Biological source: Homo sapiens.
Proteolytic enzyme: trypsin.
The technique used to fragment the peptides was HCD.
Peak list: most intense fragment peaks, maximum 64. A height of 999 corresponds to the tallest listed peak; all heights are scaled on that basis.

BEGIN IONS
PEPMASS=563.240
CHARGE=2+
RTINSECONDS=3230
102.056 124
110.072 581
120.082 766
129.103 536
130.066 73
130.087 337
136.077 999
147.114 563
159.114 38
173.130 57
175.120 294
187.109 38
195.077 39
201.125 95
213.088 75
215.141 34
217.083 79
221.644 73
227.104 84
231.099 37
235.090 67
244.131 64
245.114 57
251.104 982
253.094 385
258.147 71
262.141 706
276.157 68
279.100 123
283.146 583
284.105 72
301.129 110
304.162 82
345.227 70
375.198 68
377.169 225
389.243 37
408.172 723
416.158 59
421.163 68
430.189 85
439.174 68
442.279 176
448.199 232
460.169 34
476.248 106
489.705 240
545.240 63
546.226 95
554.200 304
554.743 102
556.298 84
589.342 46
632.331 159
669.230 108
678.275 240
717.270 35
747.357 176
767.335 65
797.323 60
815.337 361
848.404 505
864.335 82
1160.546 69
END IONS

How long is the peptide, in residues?
Number of residues: 8.

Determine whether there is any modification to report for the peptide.
Reportable modification: yes; deamidation on N6.

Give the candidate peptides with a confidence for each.
FYHDWN(+0.98)DK, 0.99

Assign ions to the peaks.
147.114 = y1, 262.141 = y2, 377.169 = y3, 678.275 = y5, 815.337 = y6, 408.172 = y6^2, 489.705 = y7^2, 448.199 = b3, 864.335 = b6, 129.103 = y1-18, 130.087 = y1-17, 244.131 = y2-18, 245.114 = y2-17, 545.240 = y4-18, 546.226 = y4-17, 797.323 = y6-18, 430.189 = b3-18, 283.146 = a2, 253.094 = internal HD, 301.129 = internal YH, 416.158 = internal YHD, 439.174 = internal HDW, 554.200 = internal HDWN(+0.98), 110.072 = immonium H, 120.082 = immonium F, 136.077 = immonium Y

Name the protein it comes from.
Obg-like ATPase 1 (OLA1, Q9NTK5), residues 202 to 209.